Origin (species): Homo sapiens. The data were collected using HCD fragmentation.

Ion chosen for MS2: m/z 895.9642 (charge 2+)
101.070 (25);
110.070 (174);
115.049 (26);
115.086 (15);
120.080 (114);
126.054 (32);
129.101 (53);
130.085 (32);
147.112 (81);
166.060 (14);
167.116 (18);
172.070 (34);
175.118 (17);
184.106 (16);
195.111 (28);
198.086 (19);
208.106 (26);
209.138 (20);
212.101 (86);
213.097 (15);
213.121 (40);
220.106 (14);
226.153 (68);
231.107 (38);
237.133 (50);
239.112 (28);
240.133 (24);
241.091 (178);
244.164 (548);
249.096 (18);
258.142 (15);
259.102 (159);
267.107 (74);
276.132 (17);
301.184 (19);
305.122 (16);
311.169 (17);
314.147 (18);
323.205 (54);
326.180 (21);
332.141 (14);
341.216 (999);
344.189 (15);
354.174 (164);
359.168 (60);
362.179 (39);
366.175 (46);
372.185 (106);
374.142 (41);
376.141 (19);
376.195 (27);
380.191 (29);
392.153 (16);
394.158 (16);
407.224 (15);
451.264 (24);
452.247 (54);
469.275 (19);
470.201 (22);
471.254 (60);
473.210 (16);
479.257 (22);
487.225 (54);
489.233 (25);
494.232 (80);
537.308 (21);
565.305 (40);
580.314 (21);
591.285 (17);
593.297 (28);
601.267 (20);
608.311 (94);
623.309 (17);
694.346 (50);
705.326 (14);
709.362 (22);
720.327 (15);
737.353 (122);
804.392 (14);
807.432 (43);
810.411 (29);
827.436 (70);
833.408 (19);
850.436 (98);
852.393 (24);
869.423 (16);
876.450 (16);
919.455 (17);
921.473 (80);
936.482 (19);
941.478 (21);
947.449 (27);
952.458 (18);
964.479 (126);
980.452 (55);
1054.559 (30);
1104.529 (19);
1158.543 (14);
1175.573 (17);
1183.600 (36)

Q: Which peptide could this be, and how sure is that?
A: (carb)-AGSIVHELNPNFQPPK (confidence 99%)

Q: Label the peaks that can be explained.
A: 101.070 -> Q immonium, 110.070 -> H immonium, 115.049 -> b1, 120.080 -> F immonium, 129.101 -> y1-H2O, 130.085 -> y1-NH3, 147.112 -> y1, 167.116 -> internal PP-CO, 172.070 -> b2, 184.106 -> internal NP-CO, 195.111 -> internal PP, 209.138 -> internal VH-CO, 212.101 -> internal NP, 226.153 -> y2-H2O, 231.107 -> a3, 237.133 -> internal VH, 239.112 -> internal HE-CO, 240.133 -> internal GSI-H2O, 241.091 -> b3-H2O, 244.164 -> y2, 249.096 -> internal HE-H2O, 258.142 -> internal GSI, 259.102 -> b3, 267.107 -> internal HE, 276.132 -> internal FQ, 323.205 -> y3-H2O, 341.216 -> y3, 344.189 -> a4, 354.174 -> b4-H2O, 359.168 -> internal PNF, 362.179 -> internal HEL-H2O, 366.175 -> internal VHE, 372.185 -> b4, 380.191 -> internal HEL, 451.264 -> y4-H2O, 452.247 -> y4-NH3, 469.275 -> y4, 471.254 -> b5, 473.210 -> internal NPNF, 479.257 -> internal IVHE, 487.225 -> internal PNFQ, 494.232 -> internal HELN, 580.314 -> a6, 608.311 -> b6, 709.362 -> a7, 737.353 -> b7, 810.411 -> y7-NH3, 827.436 -> y7, 850.436 -> b8, 936.482 -> a9, 941.478 -> y8, 947.449 -> b9-NH3, 964.479 -> b9, 1054.559 -> y9, 1158.543 -> b11-NH3, 1175.573 -> b11, 1183.600 -> y10

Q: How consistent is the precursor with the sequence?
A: Calculation gives m/z 895.9628, hence an error of +1.5 ppm.

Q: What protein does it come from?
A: Asparagine--tRNA ligase, cytoplasmic (NARS1, O43776), residues 370 to 385.